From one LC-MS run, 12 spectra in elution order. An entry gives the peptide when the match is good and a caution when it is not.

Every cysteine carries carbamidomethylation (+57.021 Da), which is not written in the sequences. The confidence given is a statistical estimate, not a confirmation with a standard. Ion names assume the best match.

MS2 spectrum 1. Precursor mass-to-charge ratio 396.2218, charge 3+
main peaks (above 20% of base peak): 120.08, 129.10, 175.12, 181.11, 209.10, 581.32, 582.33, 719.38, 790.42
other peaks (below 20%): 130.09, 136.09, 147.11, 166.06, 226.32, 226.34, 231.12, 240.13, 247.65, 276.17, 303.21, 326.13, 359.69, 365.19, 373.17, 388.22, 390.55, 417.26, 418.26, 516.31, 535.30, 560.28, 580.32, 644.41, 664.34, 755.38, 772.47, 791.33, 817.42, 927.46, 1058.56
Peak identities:
| m/z | ion |
|---|---|
| 175.12 | y1 |
| 390.55 | precursor-17(3+) |
| 560.28 | y4 |
| 817.42 | y6 |
| 927.46 | y7-18 |
| 1058.56 | y8 |
Top hit: KLQEKEQQR
Confidence in the match: 90%

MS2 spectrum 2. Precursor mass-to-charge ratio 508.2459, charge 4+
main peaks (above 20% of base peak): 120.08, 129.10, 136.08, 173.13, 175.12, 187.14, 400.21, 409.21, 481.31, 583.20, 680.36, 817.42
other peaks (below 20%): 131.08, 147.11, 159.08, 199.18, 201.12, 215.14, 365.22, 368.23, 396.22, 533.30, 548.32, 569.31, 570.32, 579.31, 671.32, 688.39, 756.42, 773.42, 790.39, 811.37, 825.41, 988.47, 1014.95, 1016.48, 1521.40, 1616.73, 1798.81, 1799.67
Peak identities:
| m/z | ion |
|---|---|
| 136.08 | Y immonium |
| 175.12 | y1 |
| 187.14 | a2 |
| 215.14 | b2 |
| 396.22 | b4-18 |
| 533.30 | y4 |
| 825.41 | y6 |
| 988.47 | y7 |
| 1616.73 | y13 |
| 1798.81 | y15-17 |
Top hit: TIQAHDVGGYYYEKTER
Confidence in the match: 90%

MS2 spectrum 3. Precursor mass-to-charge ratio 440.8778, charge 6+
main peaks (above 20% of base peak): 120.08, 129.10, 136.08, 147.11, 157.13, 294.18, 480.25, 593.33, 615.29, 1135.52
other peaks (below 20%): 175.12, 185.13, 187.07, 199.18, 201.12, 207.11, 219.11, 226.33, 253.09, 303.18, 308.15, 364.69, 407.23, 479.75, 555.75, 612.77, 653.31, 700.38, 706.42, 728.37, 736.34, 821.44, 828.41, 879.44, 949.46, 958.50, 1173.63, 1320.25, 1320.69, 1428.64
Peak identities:
| m/z | ion |
|---|---|
| 120.08 | F immonium |
| 136.08 | Y immonium |
| 175.12 | y1 |
| 303.18 | y3 |
| 828.41 | y7 |
| 1428.64 | y12 |
Top hit: VYMGHGGKPWVSDFNHPHYQAGR
Confidence in the match: 60%
Probably mixed in: FSKHDIIGEFK, 3+, precursor 440.90. Ions: y1 147.11, y2 294.18, y4 480.25, y5 593.33, b5 615.29, y6 706.42, b6 728.37, y7 821.44, y8 958.50, y10 1173.63

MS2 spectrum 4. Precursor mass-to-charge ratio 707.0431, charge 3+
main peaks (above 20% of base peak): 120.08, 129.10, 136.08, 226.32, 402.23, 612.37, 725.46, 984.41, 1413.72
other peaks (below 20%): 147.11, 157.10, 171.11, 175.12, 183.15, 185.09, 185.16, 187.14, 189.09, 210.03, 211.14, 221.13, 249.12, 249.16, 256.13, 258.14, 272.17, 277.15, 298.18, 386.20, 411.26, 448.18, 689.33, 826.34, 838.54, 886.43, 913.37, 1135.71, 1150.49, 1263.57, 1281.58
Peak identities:
| m/z | ion |
|---|---|
| 129.10 | y1-18 |
| 147.11 | y1 |
| 157.10 | int(PS-28) |
| 183.15 | int(IP-28) |
| 185.09 | int(PS) |
| 189.09 | b2 |
| 211.14 | int(IP) |
| 249.16 | y5-18(2+) |
| 256.13 | int(SAP) |
| 298.18 | y6-17(2+) |
| 402.23 | y4 |
| 411.26 | y8-17(2+) |
| 448.18 | b9-18(2+) |
| 612.37 | y6 |
| 689.33 | b14-17(2+) |
| 725.46 | y7 |
| 826.34 | b8 |
| 838.54 | y8 |
| 913.37 | b9 |
| 984.41 | b10 |
| 1135.71 | y11 |
| 1150.49 | b12-18 |
| 1263.57 | b13-18 |
| 1281.58 | b13 |
Top hit: TSNSQHGNSAPSLLIPLPGTK
Confidence in the match: 90%

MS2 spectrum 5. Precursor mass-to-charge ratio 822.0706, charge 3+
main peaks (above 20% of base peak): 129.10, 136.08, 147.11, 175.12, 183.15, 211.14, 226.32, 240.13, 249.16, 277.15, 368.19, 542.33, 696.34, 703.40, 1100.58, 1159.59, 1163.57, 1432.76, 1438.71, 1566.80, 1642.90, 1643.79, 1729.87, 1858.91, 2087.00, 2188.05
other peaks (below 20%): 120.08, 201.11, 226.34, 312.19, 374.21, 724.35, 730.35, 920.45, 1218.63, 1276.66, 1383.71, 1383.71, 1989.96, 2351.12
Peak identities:
| m/z | ion |
|---|---|
| 136.08 | Y immonium |
| 175.12 | y1 |
| 249.16 | a2 |
| 277.15 | b2 |
| 696.34 | y17(3+) |
| 703.40 | y5 |
| 1438.71 | y12 |
| 1566.80 | y13 |
| 1729.87 | y14 |
| 1858.91 | y15 |
| 1989.96 | y16 |
| 2087.00 | y17 |
| 2188.05 | y18 |
| 2351.12 | y19 |
Top hit: IYTPMEYKGELASYDMQLRR
Confidence in the match: 99%

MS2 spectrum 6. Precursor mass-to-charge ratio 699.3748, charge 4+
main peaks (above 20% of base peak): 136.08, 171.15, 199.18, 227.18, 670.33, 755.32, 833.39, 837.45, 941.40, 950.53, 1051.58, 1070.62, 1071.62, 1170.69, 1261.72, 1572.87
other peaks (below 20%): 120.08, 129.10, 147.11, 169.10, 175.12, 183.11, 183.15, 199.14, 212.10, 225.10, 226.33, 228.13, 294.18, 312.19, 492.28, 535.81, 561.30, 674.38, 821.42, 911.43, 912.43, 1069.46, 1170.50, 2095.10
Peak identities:
| m/z | ion |
|---|---|
| 120.08 | F immonium |
| 129.10 | y1-18 |
| 147.11 | y1 |
| 821.42 | b8 |
| 837.45 | y7 |
| 950.53 | y8 |
| 1572.87 | y14 |
Top hit: HLVTGQNANSTVPAVQNLLFLCGGRK
Confidence in the match: 60%
Probably mixed in: HSQFIGYPITLYLEKER, 3+, precursor 698.71. Ions: y1 175.12, b2 225.10, y4 561.30, b6 670.33, y5 674.38, b7 833.39, y8 1051.58, y10 1261.72

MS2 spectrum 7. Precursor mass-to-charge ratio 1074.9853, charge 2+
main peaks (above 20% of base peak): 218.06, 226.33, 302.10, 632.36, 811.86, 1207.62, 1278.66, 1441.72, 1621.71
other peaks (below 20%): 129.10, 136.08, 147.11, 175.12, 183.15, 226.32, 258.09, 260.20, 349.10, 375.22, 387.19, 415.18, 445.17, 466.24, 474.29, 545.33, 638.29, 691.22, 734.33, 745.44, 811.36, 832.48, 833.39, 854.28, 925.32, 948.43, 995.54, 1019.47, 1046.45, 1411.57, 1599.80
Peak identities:
| m/z | ion |
|---|---|
| 175.12 | y1 |
| 302.10 | b3 |
| 387.19 | a4 |
| 415.18 | b4 |
| 466.24 | y4 |
| 638.29 | y6 |
| 811.36 | y15(2+) |
| 1411.57 | y13 |
| 1621.71 | y15 |
Top hit: ADDLLPLGEDQTQDGDFGSR
Confidence in the match: 90%

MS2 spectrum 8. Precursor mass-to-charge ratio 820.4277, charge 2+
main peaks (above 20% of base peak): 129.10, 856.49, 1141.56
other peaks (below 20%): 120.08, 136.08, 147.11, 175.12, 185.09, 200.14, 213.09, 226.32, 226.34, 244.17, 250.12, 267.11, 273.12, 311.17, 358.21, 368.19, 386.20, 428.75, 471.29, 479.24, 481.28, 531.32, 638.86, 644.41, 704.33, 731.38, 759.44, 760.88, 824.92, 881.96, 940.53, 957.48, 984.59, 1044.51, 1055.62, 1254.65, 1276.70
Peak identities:
| m/z | ion |
|---|---|
| 175.12 | y1 |
| 273.12 | b4 |
| 358.21 | a5 |
| 368.19 | b5-18 |
| 386.20 | b5 |
| 479.24 | y7(2+) |
| 481.28 | b6-18 |
| 731.38 | y5 |
| 957.48 | y7 |
| 1044.51 | y8 |
| 1141.56 | y9 |
| 1254.65 | y10 |
Top hit: GSAGLLPSPELQEWR
Confidence in the match: 99%

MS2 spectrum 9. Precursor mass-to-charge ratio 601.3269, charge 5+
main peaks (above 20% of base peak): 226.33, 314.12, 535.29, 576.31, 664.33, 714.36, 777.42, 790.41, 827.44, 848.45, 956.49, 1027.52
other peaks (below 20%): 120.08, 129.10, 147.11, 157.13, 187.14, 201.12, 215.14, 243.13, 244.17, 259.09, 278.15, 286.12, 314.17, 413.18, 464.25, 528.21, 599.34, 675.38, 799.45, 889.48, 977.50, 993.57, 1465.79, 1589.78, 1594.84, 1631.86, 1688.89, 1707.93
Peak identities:
| m/z | ion |
|---|---|
| 201.12 | a2 |
| 599.34 | b5 |
| 993.57 | y8 |
| 1465.79 | y12 |
| 1594.84 | y13 |
| 1707.93 | y14 |
Top hit: DLKLEPLEEEVIEENTKPHIMLVQR
Confidence in the match: 60%
Probably mixed in: TIRPMDIEAIEASVMK, 3+, precursor 601.98. Ions: y1 147.11, b2 215.14, y2 278.15, y4 464.25, y5 535.29, y6 664.33, b6 714.36, y7 777.42, b7 827.44, y8 848.45, b8 956.49, y9 977.50, b9 1027.52

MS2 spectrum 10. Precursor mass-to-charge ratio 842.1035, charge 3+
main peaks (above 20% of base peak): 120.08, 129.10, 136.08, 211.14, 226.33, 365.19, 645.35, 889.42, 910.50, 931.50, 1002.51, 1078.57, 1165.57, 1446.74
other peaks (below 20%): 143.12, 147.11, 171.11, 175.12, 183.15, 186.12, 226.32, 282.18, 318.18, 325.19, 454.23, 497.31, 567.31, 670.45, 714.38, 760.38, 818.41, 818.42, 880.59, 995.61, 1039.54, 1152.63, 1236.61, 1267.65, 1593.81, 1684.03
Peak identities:
| m/z | ion |
|---|---|
| 120.08 | F immonium |
| 136.08 | Y immonium |
| 175.12 | y1 |
| 183.15 | int(PL-28) |
| 211.14 | int(PL) |
| 282.18 | int(PLA) |
| 325.19 | int(PLN) |
| 365.19 | b3 |
| 454.23 | int(PLNE) |
| 567.31 | int(PLNEL) |
| 645.35 | y5 |
| 714.38 | int(PLNELF) |
| 760.38 | y6 |
| 818.42 | b7 |
| 889.42 | y7 |
| 931.50 | b8 |
| 1002.51 | y8 |
| 1078.57 | b9 |
| 1165.57 | y9 |
| 1236.61 | y10 |
| 1446.74 | y12 |
| 1593.81 | y13 |
Top hit: NLHPLNELFPLAYIEDPKMNR
Confidence in the match: 99%

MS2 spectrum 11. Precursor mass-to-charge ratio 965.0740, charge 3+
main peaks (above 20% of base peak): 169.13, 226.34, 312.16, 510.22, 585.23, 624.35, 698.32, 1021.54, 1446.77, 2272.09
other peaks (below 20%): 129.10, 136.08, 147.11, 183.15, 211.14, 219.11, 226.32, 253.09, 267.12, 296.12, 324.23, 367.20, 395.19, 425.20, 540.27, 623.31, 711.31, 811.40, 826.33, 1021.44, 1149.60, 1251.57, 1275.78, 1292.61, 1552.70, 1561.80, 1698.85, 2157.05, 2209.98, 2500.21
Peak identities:
| m/z | ion |
|---|---|
| 136.08 | Y immonium |
| 267.12 | a2 |
| 1292.61 | y11 |
| 1552.70 | y13 |
| 2209.98 | y20 |
Top hit: YMEEMADTADAIEMATLDKEMAEER
Confidence in the match: 60%

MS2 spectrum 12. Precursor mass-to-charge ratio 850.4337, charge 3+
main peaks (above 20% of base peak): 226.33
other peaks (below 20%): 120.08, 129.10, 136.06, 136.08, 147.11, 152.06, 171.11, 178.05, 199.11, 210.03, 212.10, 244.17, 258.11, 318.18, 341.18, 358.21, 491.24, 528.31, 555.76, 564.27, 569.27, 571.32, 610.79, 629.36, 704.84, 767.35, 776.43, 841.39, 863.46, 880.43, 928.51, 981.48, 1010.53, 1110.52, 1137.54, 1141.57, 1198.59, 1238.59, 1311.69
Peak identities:
| m/z | ion |
|---|---|
| 120.08 | F immonium |
| 129.10 | y1-18 |
| 147.11 | y1 |
| 491.24 | y4 |
| 555.76 | y9(2+) |
| 981.48 | y8 |
| 1110.52 | y9 |
Top hit: AIRDLPPLSSLEM[Oxidation]EEFLTQESK
Confidence in the match: 60%

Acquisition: Organism(s): Rattus norvegicus. The study asks how androgen deprivation by orchiectomy changes the visual cortex proteome of male Brown Norway rats. It also tests whether brain-targeted estradiol delivery from DHED prodrug eye drops reverses these changes. The discovery comparison is intact (naive) versus orchiectomized rats, n=5 each; a second set compares orchiectomized rats given DHED or vehicle eye drops for 21 days. Sample details: strain: Brown Norway; material: visual cortex. The sample was digested using trypsin. MS used: Orbitrap Exploris 480.